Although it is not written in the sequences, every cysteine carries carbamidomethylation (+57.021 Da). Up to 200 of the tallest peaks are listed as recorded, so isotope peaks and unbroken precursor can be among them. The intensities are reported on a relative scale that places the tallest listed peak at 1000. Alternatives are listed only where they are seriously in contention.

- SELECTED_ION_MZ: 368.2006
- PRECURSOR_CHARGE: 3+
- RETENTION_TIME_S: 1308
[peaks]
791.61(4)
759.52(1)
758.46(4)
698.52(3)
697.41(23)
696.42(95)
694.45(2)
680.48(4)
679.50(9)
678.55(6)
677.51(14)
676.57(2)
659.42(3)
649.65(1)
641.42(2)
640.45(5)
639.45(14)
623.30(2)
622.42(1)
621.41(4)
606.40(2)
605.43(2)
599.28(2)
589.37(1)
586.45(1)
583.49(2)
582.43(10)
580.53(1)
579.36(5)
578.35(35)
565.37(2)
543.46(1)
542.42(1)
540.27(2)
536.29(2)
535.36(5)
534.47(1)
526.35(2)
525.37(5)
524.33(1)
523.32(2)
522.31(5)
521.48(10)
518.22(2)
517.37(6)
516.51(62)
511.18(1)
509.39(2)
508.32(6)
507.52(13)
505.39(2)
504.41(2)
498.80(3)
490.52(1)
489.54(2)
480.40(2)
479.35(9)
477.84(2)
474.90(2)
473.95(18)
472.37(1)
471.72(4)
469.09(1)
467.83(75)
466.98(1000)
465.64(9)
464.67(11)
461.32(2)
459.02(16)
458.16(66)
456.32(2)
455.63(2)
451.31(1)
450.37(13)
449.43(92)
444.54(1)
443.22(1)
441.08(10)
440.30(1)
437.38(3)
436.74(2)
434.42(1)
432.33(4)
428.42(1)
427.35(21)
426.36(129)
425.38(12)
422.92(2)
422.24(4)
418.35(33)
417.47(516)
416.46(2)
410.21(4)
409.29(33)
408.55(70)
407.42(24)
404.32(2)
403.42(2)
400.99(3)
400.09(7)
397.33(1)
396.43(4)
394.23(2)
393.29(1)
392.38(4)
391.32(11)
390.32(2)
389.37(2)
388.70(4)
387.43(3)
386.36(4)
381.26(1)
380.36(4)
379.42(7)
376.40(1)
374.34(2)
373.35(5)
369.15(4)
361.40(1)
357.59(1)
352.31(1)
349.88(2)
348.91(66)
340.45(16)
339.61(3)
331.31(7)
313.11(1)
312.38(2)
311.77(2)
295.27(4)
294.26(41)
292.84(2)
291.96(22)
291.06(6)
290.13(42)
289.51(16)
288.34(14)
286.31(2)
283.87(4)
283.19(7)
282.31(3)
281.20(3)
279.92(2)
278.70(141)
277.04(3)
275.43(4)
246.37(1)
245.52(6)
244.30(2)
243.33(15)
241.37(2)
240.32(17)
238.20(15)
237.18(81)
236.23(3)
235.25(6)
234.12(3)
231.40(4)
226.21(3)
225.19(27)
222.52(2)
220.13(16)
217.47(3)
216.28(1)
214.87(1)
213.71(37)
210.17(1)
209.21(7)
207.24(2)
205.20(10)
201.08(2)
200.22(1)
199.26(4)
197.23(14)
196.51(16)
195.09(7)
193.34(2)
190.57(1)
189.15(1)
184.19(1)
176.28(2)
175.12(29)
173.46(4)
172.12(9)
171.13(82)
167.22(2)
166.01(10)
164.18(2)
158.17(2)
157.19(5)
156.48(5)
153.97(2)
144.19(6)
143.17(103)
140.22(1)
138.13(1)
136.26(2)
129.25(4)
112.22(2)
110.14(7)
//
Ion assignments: 175.12 (y1 +R); 426.36 (y3 +NH); 213.71 (y3++); 291.96 (y5++ +GV); 696.42 (y7 +GG); 348.91 (y7++); 417.47 (y8++ +H); 278.70 (y8+++); 466.98 (y9++ +V); 516.51 (y10++ +V); 171.13 (b2 +AV); 407.42 (b4 +VH); 578.35 (b7 +GGG); 294.26 (y2-H2O); 409.29 (y3-NH3); 143.17 (a2); 410.21 (y3-NH3 isotope); 427.35 (y3 isotope); 579.36 (b7 isotope); 697.41 (y7 isotope)
Peptide candidates:
1. AVVHGGGVNHR	0.99
Modifications: none
Molecular formula: C46H75N19O13
Explained intensity: 67%
Precursor neutral mass: 1101.580 Da
Order not fixed by the main ion series: N9-H10

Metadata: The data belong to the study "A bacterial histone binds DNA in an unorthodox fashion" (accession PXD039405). Conditions of this sample: organism: Bdellovibrio bacteriovorus; material: cells; extract: sucrose gradient top fraction (soluble cytosolic proteins); method: LTQ Orbitrap Velos, CID, 120 min stepped gradient. Proteins were cut into peptides with trypsin. Fragmentation used: CID. Fragment tolerance: 0.5 m/z.